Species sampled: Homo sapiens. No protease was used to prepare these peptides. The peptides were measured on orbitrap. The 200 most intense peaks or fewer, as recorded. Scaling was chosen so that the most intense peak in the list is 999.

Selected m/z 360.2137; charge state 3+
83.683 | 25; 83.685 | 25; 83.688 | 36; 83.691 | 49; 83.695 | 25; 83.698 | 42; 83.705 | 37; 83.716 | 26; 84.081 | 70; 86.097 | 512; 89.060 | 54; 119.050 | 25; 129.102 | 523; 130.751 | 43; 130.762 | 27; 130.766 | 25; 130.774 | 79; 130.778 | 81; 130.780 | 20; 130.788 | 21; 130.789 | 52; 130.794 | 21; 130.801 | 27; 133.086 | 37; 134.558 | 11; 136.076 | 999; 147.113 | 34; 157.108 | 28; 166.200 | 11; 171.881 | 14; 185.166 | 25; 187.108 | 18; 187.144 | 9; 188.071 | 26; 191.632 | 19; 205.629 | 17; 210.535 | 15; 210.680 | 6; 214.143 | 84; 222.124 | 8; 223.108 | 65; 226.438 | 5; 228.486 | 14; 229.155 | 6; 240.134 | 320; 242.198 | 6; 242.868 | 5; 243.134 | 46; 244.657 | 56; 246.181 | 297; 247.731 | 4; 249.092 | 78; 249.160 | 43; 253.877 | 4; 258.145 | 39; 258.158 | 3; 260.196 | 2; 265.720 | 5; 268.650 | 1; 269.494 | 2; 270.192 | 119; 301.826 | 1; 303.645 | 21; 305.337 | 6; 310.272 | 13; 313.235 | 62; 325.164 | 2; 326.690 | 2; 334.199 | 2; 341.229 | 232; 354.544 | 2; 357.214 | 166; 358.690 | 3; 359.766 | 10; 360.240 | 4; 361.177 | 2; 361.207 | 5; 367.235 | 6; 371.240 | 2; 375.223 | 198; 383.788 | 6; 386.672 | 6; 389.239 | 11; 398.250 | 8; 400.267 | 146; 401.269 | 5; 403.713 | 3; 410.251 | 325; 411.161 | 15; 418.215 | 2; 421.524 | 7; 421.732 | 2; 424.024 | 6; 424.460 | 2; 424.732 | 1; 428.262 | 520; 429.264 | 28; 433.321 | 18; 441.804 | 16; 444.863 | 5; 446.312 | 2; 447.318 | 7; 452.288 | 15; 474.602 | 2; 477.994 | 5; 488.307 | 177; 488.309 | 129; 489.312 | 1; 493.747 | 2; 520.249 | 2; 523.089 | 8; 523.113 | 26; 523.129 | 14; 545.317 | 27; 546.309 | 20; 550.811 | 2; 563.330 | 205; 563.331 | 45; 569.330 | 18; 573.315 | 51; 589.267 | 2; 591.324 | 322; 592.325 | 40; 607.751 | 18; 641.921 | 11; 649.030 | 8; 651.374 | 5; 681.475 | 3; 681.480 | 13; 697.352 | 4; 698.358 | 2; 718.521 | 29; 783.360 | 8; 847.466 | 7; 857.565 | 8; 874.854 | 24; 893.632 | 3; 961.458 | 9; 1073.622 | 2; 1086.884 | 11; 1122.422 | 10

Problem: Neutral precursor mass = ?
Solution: The m/z less the proton mass (1.00728), all multiplied by 3, is 1077.619 Da.

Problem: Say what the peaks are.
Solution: 136.076 is Imm-Y | 428.262 is b4 | 86.097 is Imm-L/I | 410.251 is b4-H2O | 591.324 is b5 | 240.134 is internal EK-H2O | 246.181 is y2 | 341.229 is b3 | 563.330 is a5 | 375.223 is y3 | 488.307 is y4 | 357.214 is y3-H2O | 400.267 is a4 | 270.192 is b2 | 84.081 is Imm-K-NH3 | 313.235 is a3 | 244.657 is y4 2+ | 573.315 is b5-H2O | 243.134 is internal LE | 592.325 is b5 isotope | 258.145 is internal EK | 429.264 is b4 isotope | 205.629 is b4-H2O 2+ | 242.198 is a2 | 229.155 is y2-NH3 | 651.374 is y5 | 401.269 is a4 isotope | 489.312 is y4 isotope

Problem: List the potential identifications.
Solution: RLASYLEKV (almost certain)

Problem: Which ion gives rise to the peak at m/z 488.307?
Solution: That's y4 at m/z 488.307, in other words the last 4 residues (LEKV), charge 1+.

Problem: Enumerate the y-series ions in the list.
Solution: y2, y3, y4 and y5.

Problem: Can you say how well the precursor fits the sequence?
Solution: Referenced to the computed m/z of 360.2134, the error is +0.9 ppm.